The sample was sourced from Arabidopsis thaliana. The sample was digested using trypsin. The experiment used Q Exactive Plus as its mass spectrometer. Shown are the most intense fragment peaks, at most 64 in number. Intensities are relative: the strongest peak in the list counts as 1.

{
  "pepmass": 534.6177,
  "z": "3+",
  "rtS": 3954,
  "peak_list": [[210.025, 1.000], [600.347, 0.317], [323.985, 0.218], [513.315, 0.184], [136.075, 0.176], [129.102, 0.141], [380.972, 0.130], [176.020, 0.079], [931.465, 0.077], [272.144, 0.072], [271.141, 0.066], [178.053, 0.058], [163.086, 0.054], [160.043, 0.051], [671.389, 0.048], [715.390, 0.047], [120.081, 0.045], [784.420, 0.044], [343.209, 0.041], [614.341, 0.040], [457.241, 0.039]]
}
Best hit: [+43.0058]-LRIMGTSEASGLAPR
Confidence: very low, 35%
Other possibilities: anything else (medium, 65%)
Peak identities: 600.35 [y6], 513.32 [y5], 129.10 [a1], 931.47 [b8], 671.39 [y7], 715.39 [b6], 784.42 [b7-H2O], 343.21 [y3], 614.34 [b5]